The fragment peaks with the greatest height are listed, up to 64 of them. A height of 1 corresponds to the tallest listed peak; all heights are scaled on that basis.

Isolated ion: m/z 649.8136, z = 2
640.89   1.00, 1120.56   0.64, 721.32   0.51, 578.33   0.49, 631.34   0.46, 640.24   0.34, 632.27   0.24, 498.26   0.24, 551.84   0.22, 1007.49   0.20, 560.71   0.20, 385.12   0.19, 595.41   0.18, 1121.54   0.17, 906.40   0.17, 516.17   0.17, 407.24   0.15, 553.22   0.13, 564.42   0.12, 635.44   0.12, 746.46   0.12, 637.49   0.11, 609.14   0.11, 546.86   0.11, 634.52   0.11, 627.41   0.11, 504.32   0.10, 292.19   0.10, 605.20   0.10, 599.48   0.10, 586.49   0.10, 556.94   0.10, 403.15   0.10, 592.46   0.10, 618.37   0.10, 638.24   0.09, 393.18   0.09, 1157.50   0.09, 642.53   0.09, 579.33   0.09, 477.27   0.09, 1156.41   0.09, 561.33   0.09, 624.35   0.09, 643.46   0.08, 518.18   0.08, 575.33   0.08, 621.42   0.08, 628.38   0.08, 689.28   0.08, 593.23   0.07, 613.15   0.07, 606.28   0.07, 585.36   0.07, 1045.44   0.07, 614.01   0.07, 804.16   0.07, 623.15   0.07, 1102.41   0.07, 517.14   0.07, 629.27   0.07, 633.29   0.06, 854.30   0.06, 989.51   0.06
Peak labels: 292.19 -> y2; 393.18 -> y3; 553.22 -> y4; 578.33 -> b5; 579.33 -> b5 isotope; 624.35 -> y5; 640.89 -> prec-H2O++; 721.32 -> y6; 746.46 -> b7; 906.40 -> b8; 989.51 -> b9-H2O; 1007.49 -> b9; 1120.56 -> b10; 1121.54 -> b10 isotope
Likeliest peptide: VVHELPAC[+57.0215]TLC[+57.0215]
Conf.: 0.99
Modified residues: carbamidomethylation on C8 and carbamidomethylation on C11
Formula: C55H91N15O17S2
Error: -2.5 ppm
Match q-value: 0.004
Observed mass: 1297.613 Da
Specificity: one end was not made by the enzyme
Order not fixed by the main ion series: V1-L5

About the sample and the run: Experimental condition: run type: standard; material: synthetic tryptic peptide pool. Note that the data were acquired on Orbitrap Fusion ETD with CID fragmentation. Fragment tolerance: 0.5 m/z. The sample consists of synthetic peptides.